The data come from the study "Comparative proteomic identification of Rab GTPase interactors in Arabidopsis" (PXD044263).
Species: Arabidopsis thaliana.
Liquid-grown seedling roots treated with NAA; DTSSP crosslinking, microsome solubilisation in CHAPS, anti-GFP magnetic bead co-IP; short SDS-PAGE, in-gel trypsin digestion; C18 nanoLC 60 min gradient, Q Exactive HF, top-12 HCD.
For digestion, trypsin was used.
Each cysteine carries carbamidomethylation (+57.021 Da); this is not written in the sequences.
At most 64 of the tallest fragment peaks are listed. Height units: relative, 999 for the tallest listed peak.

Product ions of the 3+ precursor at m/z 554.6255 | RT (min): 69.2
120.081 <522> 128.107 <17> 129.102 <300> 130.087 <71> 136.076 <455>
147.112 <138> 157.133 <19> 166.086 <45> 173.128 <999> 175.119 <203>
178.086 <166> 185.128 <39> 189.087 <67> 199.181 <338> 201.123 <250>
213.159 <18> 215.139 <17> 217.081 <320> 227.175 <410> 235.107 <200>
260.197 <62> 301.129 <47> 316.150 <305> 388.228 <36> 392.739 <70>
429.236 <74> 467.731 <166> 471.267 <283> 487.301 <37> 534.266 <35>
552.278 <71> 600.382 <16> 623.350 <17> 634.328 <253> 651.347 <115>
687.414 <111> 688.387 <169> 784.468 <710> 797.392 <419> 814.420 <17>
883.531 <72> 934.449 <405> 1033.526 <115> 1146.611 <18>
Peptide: SLSEVLVHYYPAAGR
Conf.: firm, 99%
Elemental formula: C76H116N20O22
Precursor error: -1.6 ppm
Protein's organism: Arabidopsis thaliana
Fragment annotation:
- 173.13: a2+
- 136.08: Y immonium
- 797.39: y7+
- 934.45: y8+
- 217.08: internal SE
- 316.15: internal SEV
- 471.27: y5+
- 634.33: y6+
- 201.12: b2+
- 175.12: y1+
- 467.73: y8++
- 1033.53: y9+
- 429.24: internal LSEV
- 189.09: internal SE-CO
- 301.13: internal HY
- 213.16: internal VL
- 1146.61: y10+
- 623.35: y11++
Probably co-isolated: LLVPSLVAAAR (2+, m/z 555.36): b2+ 227.18, y4+ 388.23, y5+ 487.30, y6+ 600.38, y7+ 687.41, y8+ 784.47, y9+ 883.53